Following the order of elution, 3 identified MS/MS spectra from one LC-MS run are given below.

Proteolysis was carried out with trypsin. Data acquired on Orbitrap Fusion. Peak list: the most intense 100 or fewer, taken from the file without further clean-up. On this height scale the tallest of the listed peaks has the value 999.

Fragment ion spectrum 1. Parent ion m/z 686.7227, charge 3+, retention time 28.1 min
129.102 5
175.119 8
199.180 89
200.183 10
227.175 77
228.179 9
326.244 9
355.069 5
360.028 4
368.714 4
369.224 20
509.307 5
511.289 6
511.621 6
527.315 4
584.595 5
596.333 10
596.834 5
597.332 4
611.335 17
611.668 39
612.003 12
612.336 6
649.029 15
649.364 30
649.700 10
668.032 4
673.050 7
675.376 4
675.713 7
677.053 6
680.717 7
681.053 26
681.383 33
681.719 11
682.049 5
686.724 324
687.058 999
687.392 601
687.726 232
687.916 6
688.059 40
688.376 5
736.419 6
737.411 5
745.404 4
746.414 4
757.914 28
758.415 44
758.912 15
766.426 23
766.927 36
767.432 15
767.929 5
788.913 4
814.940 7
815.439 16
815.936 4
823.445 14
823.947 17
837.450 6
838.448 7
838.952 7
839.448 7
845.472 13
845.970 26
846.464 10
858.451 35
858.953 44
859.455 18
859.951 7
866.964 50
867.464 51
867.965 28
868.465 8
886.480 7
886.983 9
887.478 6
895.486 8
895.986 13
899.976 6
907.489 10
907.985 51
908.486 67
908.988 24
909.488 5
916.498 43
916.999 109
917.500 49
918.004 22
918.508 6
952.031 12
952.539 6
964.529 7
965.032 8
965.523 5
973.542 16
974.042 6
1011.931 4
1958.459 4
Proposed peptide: IIVSNPSRPLSSAGPGRPPR 0.90
Calculated mass: 2057.1494 Da; Explained intensity: 37%
Annotated peaks:
175.12,y1
199.18,a2
200.18,a2 M+1
227.18,b2
228.18,b2 M+1
326.24,b3
368.71,y7²⁺
369.22,y3
509.31,b5-H2O
527.32,b5
596.33,y12²⁺
596.83,y12²⁺ M+1
597.33,y12²⁺ M+2
611.34,y18³⁺
649.03,y19³⁺
649.36,y19³⁺ M+1
649.70,y19³⁺ M+2
680.72,prec-H2O³⁺
681.05,prec-NH3³⁺
681.38,prec-NH3³⁺ M+1
681.72,prec-NH3³⁺ M+2
682.05,prec-NH3³⁺ M+3
686.72,prec³⁺
736.42,y7
757.91,y15-NH3²⁺
758.42,b16-H2O²⁺
758.91,b16-H2O²⁺ M+1
766.43,y15²⁺
766.93,y15²⁺ M+1
767.43,y15²⁺ M+2
767.93,y15²⁺ M+3
814.94,y16-NH3²⁺
823.45,y16²⁺
823.95,y16²⁺ M+1
845.47,b17²⁺
858.45,y17-NH3²⁺
858.95,y17-NH3²⁺ M+1
859.46,y17-NH3²⁺ M+2
859.95,y17-NH3²⁺ M+3
866.96,y17²⁺
867.46,y17²⁺ M+1
867.97,y17²⁺ M+2
868.47,y17²⁺ M+3
907.49,y18-H2O²⁺
907.99,y18-NH3²⁺
908.49,y18-NH3²⁺ M+1
908.99,y18-NH3²⁺ M+2
909.49,y18-NH3²⁺ M+3
916.50,y18²⁺
964.53,y19-NH3²⁺
965.03,y19-NH3²⁺ M+1

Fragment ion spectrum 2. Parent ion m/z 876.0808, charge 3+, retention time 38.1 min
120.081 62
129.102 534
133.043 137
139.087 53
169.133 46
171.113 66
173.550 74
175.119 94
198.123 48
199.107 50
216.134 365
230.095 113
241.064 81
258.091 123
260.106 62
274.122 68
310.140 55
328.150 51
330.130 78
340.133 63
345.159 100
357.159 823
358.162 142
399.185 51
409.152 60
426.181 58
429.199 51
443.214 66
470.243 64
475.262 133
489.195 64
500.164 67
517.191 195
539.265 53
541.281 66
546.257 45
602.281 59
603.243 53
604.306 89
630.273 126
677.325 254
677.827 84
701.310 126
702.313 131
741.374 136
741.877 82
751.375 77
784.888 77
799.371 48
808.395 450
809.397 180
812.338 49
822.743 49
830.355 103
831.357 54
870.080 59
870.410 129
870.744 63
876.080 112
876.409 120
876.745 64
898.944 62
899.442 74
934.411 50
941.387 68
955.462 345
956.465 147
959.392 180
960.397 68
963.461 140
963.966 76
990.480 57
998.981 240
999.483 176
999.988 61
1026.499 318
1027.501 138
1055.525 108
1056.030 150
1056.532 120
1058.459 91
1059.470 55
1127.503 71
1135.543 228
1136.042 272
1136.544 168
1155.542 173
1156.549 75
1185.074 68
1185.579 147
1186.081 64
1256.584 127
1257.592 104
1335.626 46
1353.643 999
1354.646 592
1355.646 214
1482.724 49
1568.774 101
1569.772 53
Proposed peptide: C(+57.02)PVC(+57.02)LAEEVSKPTEAFGFEQATR 0.99
Calculated mass: 2625.2203 Da; Explained intensity: 88%
Annotated peaks:
120.08,imm. F
133.04,a1
171.11,int. PT-CO
175.12,y1
198.12,int. SK-H2O
199.11,int. PT
216.13,int. SK
230.10,a2
258.09,b2
260.11,int. VC(+57.02)
274.12,int. C(+57.02)L
310.14,int. PTE-H2O
328.15,int. PTE
330.13,int. AEE
345.16,int. C(+57.02)LA
357.16,b3
358.16,int. EEV
399.19,int. PTEA
429.20,int. AEEV
443.21,int. LAEE
470.24,int. PVC(+57.02)L
475.26,y4
489.20,a4
517.19,b4
541.28,int. PVC(+57.02)LA
546.26,int. PTEAF
602.28,a5
604.31,y5
630.27,b5
677.33,y12²⁺
677.83,y12²⁺ M+1
701.31,b6
741.37,y13²⁺
741.88,y13²⁺ M+1
751.38,y6
784.89,y14²⁺
808.40,y7
809.40,y7 M+1
812.34,b7-H2O
830.36,b7
831.36,b7 M+1
870.08,prec-H2O³⁺
870.41,prec-NH3³⁺
870.74,prec-NH3³⁺ M+1
876.08,prec³⁺
876.41,prec³⁺ M+1
876.75,prec³⁺ M+2
898.94,y16²⁺
899.44,y16²⁺ M+1
941.39,b8-H2O
955.46,y8
956.47,y8 M+1
959.39,b8
960.40,b8 M+1
963.46,y17²⁺
963.97,y17²⁺ M+1
998.98,y18²⁺
999.48,y18²⁺ M+1
999.99,y18²⁺ M+2
1026.50,y9
1027.50,y9 M+1
1055.53,y19²⁺
1056.03,y19²⁺ M+1
1056.53,y19²⁺ M+2
1058.46,b9
1059.47,b9 M+1
1135.54,y20²⁺
1136.04,y20²⁺ M+1
1136.54,y20²⁺ M+2
1155.54,y10
1156.55,y10 M+1
1185.07,y21²⁺
1185.58,y21²⁺ M+1
1186.08,y21²⁺ M+2
1256.58,y11
1257.59,y11 M+1
1335.63,y12-H2O
1353.64,y12
1354.65,y12 M+1
1355.65,y12 M+2
1568.77,y14
1569.77,y14 M+1

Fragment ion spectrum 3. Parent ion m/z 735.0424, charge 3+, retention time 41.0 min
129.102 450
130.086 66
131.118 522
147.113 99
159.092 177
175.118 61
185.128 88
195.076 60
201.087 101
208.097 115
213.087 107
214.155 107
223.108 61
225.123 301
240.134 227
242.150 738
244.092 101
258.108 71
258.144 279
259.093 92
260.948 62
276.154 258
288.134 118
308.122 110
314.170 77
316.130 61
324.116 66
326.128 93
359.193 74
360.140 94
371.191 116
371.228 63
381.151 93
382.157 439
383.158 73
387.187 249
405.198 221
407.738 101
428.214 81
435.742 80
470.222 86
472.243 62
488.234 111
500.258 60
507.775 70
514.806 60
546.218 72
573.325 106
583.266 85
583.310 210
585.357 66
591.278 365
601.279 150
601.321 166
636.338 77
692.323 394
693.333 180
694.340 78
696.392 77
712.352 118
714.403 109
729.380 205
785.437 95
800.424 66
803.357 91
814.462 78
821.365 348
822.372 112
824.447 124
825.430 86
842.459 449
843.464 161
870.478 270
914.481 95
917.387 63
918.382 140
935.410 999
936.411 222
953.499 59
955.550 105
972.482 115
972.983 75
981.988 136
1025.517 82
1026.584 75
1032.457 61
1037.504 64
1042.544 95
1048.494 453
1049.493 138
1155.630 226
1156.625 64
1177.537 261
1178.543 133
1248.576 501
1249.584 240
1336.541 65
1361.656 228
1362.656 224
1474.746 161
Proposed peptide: LQETEKIIAELNETWEEK 0.99
Calculated mass: 2202.1056 Da; Explained intensity: 73%
Annotated peaks:
129.10,y1-H2O
130.09,y1-NH3
147.11,y1
159.09,imm. W
185.13,int. IA
201.09,int. AE
214.16,a2
225.12,b2-NH3
242.15,b2
244.09,int. NE
258.11,int. QE
258.14,y2-H2O
259.09,int. EE
276.15,y2
288.13,int. TW
314.17,int. IAE
316.13,int. WE
359.19,int. TEK
360.14,int. ETE
371.19,b3
371.23,int. EKI
387.19,y3-H2O
405.20,y3
428.21,int. AELN
472.24,b4
488.23,int. ETEK
546.22,int. ETWE
583.27,b5-H2O
591.28,y4
601.28,b5
692.32,y5
693.33,y5 M+1
694.34,y5 M+2
712.35,b6-NH3
729.38,b6
803.36,y6-H2O
814.46,a7
821.37,y6
822.37,y6 M+1
824.45,b7-H2O
825.43,b7-NH3
842.46,b7
843.46,b7 M+1
917.39,y7-H2O
918.38,y7-NH3
935.41,y7
936.41,y7 M+1
955.55,b8
972.48,y16-H2O²⁺
972.98,y16-H2O²⁺ M+1
1026.58,b9
1048.49,y8
1049.49,y8 M+1
1155.63,b10
1156.63,b10 M+1
1177.54,y9
1178.54,y9 M+1
1248.58,y10
1249.58,y10 M+1
1361.66,y11
1362.66,y11 M+1
1474.75,y12